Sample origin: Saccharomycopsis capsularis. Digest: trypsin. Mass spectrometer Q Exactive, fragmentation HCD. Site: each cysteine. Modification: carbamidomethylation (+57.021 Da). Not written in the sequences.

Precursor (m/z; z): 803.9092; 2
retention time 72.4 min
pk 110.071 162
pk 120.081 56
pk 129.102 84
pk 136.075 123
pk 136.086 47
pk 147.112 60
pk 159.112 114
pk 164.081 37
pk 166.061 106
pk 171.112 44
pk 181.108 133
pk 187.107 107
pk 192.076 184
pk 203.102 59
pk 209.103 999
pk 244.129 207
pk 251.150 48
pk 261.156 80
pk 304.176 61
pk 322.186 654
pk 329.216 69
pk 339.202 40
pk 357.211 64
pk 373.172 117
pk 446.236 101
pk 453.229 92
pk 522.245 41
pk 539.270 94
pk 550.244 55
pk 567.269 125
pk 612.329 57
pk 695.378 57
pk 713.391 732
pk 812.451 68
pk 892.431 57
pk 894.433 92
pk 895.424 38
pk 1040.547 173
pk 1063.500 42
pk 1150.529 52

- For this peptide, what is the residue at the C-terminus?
  K, that is, lysine.

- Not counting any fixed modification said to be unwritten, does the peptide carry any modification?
  The answer is no.

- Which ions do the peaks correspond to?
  [(209.10, "b2"), (713.39, "y8"), (322.19, "b3"), (244.13, "y3-NH3"), (1040.55, "y11"), (110.07, "H immonium"), (181.11, "a2"), (567.27, "b5"), (187.11, "y2-NH3"), (446.24, "y5"), (453.23, "b4"), (894.43, "b8"), (129.10, "y1-H2O"), (261.16, "y3"), (812.45, "y9"), (304.18, "b3-H2O"), (147.11, "y1"), (550.24, "b5-NH3"), (251.15, "internal-HL"), (171.11, "internal-GL")]

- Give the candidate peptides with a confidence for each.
  AHLMNPMVPGLGQGGK 0.99

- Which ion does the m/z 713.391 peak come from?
  The peak at m/z 713.391 is assigned to y8, which represents the last 8 residues (PGLGQGGK), charge 1+.